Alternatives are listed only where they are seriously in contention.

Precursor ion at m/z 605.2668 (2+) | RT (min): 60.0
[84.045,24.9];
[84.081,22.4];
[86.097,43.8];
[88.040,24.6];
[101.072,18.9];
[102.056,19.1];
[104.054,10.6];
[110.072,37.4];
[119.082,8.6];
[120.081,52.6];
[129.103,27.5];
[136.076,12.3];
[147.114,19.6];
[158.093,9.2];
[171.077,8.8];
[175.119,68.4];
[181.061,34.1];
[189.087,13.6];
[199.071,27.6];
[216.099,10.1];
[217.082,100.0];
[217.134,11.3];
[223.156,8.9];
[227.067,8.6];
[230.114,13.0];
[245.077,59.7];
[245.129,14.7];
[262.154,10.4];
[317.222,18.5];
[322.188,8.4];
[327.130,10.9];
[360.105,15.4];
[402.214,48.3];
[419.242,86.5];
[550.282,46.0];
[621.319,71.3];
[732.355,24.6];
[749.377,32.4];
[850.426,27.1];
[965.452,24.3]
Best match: DEDTQAMPFR
Est. probability: 99%
Modified residues: none | Chemical formula: C50H76N14O19S | Calculated mass: 1208.5132 Da | Mass error: +4.8 ppm | Intensity explained: 72% | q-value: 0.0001 | Protein's organism: Gallus gallus
Matched peaks: 175.119: y(1), 322.188: y(2), 419.242: y(3), 550.282: y(4), 621.319: y(5), 749.377: y(6), 850.426: y(7), 965.452: y(8), 245.077: b(2), 360.105: b(3), 158.093: y(1)-NH3, 402.214: y(3)-NH3, 732.355: y(6)-NH3, 227.067: b(2)-H2O, 88.040: a(1), 217.082: a(2), 217.134: PF-CO internal, 230.114: TQ internal, 245.129: PF internal, 84.045: immonium E-H2O, 101.072: immonium Q, 102.056: immonium E, 104.054: immonium M, 120.081: immonium F

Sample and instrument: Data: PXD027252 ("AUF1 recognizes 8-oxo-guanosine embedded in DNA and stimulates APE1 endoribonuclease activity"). Source species: Homo sapiens. Recorded for this sample: treatment: bait: dsDNA with 8-oxo-riboG. The digest was prepared with trypsin. MS/MS on Q Exactive, fragmentation by HCD.